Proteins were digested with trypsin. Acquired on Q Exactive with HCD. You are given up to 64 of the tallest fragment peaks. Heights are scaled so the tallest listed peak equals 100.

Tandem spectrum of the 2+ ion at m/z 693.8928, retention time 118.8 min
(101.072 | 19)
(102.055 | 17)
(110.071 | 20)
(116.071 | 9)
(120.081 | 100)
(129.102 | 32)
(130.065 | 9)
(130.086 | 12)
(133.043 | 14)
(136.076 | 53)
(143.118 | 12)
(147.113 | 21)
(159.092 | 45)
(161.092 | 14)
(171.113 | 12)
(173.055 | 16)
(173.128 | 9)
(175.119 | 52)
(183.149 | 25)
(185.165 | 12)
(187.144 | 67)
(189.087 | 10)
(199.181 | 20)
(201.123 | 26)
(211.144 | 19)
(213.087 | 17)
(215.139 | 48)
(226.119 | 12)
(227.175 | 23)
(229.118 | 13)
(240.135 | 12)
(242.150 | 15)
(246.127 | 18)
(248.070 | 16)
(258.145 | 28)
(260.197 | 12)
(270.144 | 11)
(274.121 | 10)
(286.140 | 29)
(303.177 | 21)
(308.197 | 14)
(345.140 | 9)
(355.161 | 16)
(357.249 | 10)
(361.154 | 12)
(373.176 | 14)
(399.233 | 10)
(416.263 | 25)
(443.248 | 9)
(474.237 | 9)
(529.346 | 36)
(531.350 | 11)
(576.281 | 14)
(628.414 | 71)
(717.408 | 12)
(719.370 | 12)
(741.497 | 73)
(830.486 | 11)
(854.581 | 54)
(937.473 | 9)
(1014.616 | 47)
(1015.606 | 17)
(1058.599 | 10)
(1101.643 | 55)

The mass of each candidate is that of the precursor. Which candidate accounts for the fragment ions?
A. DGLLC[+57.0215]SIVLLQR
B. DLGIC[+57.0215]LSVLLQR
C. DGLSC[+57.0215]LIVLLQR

Best fit: C
Matching the b and y ions to the spectrum gives 9 for A, 8 for B and 12 for C.

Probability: 99%
Peak labels: 101.072 imm Q; 133.043 imm C(cam); 173.055 b2; 175.119 y1; 258.145 a3; 286.140 b3; 303.177 y2; 355.161 b4-H2O; 361.154 int LSC[+57.0215]; 373.176 b4; 399.233 y3-NH3; 416.263 y3; 474.237 int LSC[+57.0215]L; 529.346 y4; 628.414 y5; 741.497 y6; 854.581 y7; 1014.616 y8; 1101.643 y9